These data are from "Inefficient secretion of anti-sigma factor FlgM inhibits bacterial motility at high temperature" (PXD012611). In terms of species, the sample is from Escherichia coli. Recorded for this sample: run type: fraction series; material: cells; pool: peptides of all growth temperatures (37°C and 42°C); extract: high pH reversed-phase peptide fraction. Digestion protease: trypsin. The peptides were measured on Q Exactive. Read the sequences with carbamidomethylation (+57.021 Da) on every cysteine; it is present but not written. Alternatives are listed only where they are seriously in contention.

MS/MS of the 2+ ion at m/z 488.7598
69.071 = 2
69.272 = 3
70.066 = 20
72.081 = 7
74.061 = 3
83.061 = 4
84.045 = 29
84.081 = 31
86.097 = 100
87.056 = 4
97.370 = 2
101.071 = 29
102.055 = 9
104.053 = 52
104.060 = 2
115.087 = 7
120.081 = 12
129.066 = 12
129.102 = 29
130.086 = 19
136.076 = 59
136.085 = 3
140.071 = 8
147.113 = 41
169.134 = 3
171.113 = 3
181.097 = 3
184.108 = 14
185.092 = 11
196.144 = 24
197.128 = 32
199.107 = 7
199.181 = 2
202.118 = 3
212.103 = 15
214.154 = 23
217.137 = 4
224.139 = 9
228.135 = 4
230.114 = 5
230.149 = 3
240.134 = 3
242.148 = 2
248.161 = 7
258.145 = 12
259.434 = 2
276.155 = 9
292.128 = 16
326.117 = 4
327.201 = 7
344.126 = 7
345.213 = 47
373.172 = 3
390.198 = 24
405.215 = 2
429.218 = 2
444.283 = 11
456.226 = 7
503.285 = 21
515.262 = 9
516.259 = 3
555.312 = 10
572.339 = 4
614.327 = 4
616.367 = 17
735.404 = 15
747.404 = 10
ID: QTMLINEK
Match confidence: almost certain, 99%
Other contenders: nothing close
Molecular formula: C41H73N11O14S; Matched intensity: 53%; Backbone bonds with an ion: 6 of 7; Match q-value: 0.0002; From protein: Probable Fe(2+)-trafficking protein (yggX, P0A8P4); Position in protein: 46-53; Species: Escherichia coli; Measured neutral mass: 975.505 Da
Peak labels:
ion	m/z
y1	147.113
y2	276.155
y3	390.198
y4	503.285
y5	616.367
y6	747.404
b2	230.114
y1-H2O	129.102
y1-NH3	130.086
y2-H2O	258.145
y3-NH3	373.172
b2-H2O	212.103
b3-NH3	344.126
b4-H2O	456.226
a1	101.071
a2	202.118
int IN	228.135
immonium T	74.061
immonium E-H2O	84.045
immonium K-NH3	84.081
immonium L/I	86.097
immonium N	87.056
immonium E	102.055
immonium M	104.053
Probable second peptide in the scan: QIYQVPTK/2 at m/z 488.78, with b2 242.148, y2 248.161, y3 345.213, b3 405.215, y4 444.283, y5 572.339, y6 735.404